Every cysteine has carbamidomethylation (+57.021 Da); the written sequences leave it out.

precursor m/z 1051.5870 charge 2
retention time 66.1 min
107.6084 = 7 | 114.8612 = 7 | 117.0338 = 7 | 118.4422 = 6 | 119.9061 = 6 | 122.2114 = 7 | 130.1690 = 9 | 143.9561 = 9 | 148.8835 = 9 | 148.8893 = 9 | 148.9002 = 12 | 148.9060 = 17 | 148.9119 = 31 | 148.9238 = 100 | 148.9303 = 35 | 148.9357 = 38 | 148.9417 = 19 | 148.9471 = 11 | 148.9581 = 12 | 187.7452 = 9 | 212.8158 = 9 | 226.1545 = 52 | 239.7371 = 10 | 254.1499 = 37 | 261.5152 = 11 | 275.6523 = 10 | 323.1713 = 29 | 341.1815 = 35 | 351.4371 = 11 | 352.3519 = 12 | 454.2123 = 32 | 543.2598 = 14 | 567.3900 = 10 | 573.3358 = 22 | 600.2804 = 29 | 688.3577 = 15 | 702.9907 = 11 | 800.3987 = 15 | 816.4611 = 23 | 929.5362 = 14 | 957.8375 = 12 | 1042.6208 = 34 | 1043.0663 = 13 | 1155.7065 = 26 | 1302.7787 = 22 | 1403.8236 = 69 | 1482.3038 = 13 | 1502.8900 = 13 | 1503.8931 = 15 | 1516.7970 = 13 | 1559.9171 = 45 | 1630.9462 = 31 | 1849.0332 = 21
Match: [Delta:H(2)C(2)]-NLSMAGVTFIIIKDEVLGR 0.90
Matched intensity: 56%
Bonds covered: 13 of 18
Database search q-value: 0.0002
Fragment annotation:
y12 1403.8236
a2 226.1545
y14 1559.9171
b2 254.1499
b3 341.1815
y9 1042.6208
b4-H2O 454.2123
y15 1630.9462
b6 600.2804
b3-H2O 323.1713
y10 1155.7065
y7 816.4611
y11 1302.7787
y5 573.3358
y17 1849.0332
b8 800.3987
y13 M+1 1503.8931
y6 688.3577
y8 929.5362
b5 543.2598
y13 1502.8900
precursor-NH3++ 1043.0663

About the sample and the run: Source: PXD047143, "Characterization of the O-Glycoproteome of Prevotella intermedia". Sample source (organism): Prevotella intermedia ATCC 25611 = DSM 20706. Experimental condition: strain: ATCC 25611. The digestion used trypsin. MS instrument: Orbitrap Fusion Lumos.